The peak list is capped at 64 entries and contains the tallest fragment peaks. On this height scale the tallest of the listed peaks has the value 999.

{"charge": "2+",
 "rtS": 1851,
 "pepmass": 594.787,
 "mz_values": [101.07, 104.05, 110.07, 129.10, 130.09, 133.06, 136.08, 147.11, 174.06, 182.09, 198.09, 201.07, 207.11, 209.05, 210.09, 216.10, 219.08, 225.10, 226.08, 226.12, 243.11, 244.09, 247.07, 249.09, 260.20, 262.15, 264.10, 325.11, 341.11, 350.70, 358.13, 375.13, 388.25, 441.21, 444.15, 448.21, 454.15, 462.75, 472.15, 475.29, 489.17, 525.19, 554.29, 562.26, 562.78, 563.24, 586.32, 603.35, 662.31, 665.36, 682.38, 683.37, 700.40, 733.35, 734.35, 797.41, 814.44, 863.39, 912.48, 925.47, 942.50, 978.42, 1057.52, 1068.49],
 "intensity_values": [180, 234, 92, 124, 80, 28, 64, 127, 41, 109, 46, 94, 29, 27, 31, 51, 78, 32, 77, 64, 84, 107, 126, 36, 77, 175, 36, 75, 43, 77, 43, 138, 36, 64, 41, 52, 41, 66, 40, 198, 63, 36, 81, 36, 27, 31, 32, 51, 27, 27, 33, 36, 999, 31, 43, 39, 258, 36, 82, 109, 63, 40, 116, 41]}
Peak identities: {"Q immonium": 101.07, "M immonium": 104.05, "y1-H2O": 129.10, "y1-NH3": 130.09, "y1": 147.11, "internal QS-H2O": 198.09, "internal QS": 216.10, "a2": 219.08, "internal PQ": 226.12, "internal QN": 243.11, "internal DQ": 244.09, "b2": 247.07, "y2": 260.20, "y6^2": 350.70, "internal DQN": 358.13, "b3": 375.13, "y3": 388.25, "internal PQSQ": 441.21, "y8-H2O^2": 462.75, "b4-NH3": 472.15, "y4": 475.29, "b4": 489.17, "internal PQSQL": 554.29, "y5-NH3": 586.32, "y5": 603.35, "y6-H2O": 682.38, "y6-NH3": 683.37, "y6": 700.40, "y7-NH3": 797.41, "y7": 814.44, "y8-NH3": 925.47, "y8": 942.50, "y9": 1057.52}
First choice: MDQNPQSQLK
ID confidence: confident, 99%
Monoisotopic mass: 1187.5605 Da; Explained intensity: 71%; Protein match: RNA polymerase sigma factor RpoD (rpoD, Q9KUK1); Protein positions: 1-10; Taxon: Vibrio cholerae; Residues the ladder does not order: none

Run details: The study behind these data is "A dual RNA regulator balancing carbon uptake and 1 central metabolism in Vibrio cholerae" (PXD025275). Organism(s): Vibrio cholerae O1 biovar El Tor str. N16961. Conditions of this sample: material: cell lysate immunoprecipitate; genotype: wild type with SPA-tagged vcdP over-expression plasmid; treatment: anti-FLAG pull-down; medium: LB; time: mid-log phase. For digestion, trypsin was used. How were the spectra acquired? On Q Exactive Plus, using HCD.